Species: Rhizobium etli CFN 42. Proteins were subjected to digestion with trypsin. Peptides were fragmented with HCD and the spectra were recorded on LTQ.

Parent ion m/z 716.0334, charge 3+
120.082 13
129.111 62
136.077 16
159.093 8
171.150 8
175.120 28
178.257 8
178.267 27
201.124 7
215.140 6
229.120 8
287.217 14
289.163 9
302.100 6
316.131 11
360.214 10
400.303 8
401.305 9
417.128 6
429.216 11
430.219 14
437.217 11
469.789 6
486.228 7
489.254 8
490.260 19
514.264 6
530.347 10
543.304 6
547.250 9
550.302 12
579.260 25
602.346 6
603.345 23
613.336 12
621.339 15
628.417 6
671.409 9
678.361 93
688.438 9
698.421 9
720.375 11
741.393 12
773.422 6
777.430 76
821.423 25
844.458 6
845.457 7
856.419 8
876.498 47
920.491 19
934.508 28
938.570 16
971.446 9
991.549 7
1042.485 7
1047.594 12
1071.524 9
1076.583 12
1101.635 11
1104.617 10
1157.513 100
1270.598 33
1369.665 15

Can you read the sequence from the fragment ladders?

The neutral mass of the precursor (m/z 716.0334, 3+) is 2145.078 Da.

y-ion series, C-terminus onward, starting at 19.018 (water plus a proton):
y1 175.120: +156.102 = R
y3 437.217: +262.097 = a gap that may be D + F, or M + M (this step gives no order)
y4 550.302: +113.085 = L/I
y5 621.339: +71.037 = A
y6 678.361: +57.022 = G
y7 777.430: +99.069 = V
y8 876.498: +99.068 = V
y10 1104.617: +228.119 = a gap that may be D + L/I, or E + V (this step gives no order)
Gap between the last y ion and the whole peptide (MH+): 1041.47 = a gap, not read here

b ladder, starting at 1.007 for a proton, read from the N-terminus:
b ion 514.264: +513.257 = a gap, not read here
b ion 613.336: +99.072 = V
b ion 741.393: +128.057 = Q
b ion 856.419: +115.026 = D
b ion 971.446: +115.027 = D
b ion 1042.485: +71.039 = A
b ion 1157.513: +115.028 = D
b ion 1270.598: +113.085 = L/I
b ion 1369.665: +99.067 = V

Reading, N- to C-terminus: <513.257>VQDDADLVVGAL<262.097>R (unresolved stretches are given as masses). Any L could be I.

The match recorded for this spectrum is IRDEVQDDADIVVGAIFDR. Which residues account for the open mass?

513.257 = IRDE (calculated 513.255)
262.097 = FD (calculated 262.095)
Peptide mass: 2145.070 Da (calculated).

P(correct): 0.99
Annotation:
| m/z | ion |
|---|---|
| 120.082 | F immonium |
| 175.120 | y1 |
| 201.124 | internal EV-CO |
| 229.120 | internal EV |
| 302.100 | internal DDA |
| 417.128 | internal DDAD |
| 437.217 | y3 |
| 486.228 | b8(2+) |
| 514.264 | b4 |
| 550.302 | y4 |
| 579.260 | b10(2+) |
| 613.336 | b5 |
| 621.339 | y5 |
| 678.361 | y6 |
| 741.393 | b6 |
| 777.430 | y7 |
| 856.419 | b7 |
| 876.498 | y8 |
| 971.446 | b8 |
| 1042.485 | b9 |
| 1104.617 | y10 |
| 1157.513 | b10 |
| 1270.598 | b11 |
| 1369.665 | b12 |